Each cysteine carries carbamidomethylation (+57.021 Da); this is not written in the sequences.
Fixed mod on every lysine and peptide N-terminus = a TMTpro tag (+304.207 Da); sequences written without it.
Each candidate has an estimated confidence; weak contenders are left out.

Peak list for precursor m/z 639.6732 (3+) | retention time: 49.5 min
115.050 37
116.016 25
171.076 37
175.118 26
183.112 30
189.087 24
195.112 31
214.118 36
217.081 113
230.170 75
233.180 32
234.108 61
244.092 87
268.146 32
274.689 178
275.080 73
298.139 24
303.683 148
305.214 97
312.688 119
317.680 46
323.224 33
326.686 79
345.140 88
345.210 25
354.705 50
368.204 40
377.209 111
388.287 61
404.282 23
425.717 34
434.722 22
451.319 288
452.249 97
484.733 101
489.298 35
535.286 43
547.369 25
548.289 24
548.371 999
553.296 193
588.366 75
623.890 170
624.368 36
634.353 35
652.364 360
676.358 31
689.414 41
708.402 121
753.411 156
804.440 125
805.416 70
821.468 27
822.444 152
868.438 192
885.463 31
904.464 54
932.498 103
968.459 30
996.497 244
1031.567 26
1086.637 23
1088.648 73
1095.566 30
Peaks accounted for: y1 +K (451.319) | y2 +P (548.371) | y2++ (274.689) | y3 +C (708.402) | y3++ (354.705) | y4 +N (822.444) | b1 +M[Oxidation] (452.249) | b2 +T (553.296) | b3 +V (652.364) | b4 +T (753.411) | b5 +D (868.438) | b6 +Q (996.497) | b7 +V (1095.566) | y4-NH3 (805.416) | b2-CH4SO (489.298) | b2-H2O (535.286) | b3-CH4SO (588.366) | b3-H2O (634.353) | b4-CH4SO (689.414) | b5-CH4SO (804.440) | b6-CH4SO (932.498) | b7-CH4SO (1031.567) | a3 (624.368) | internal TD-CO (189.087) | internal VN (214.118) | internal TD (217.081) | internal DQ (244.092) | internal NC (275.080) | internal TDQ (345.140) | intact tag (305.214)
Candidates: {"M[Oxidation]TVTDQVNCPK": 0.99}
Formula: C68[13C]14H139N17[15N]4O26S2 | Precursor mass error: -0.8 ppm | Intensity explained: 71% | Backbone bonds with an ion: 10 of 10 | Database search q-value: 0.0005 | From protein: Apolipoprotein D (APOD, P05090) | Taxon: Homo sapiens | Stretches of unproven order: none

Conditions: The sample was sourced from Homo sapiens. The digest was prepared with trypsin. Instrument: Orbitrap Exploris 480, HCD.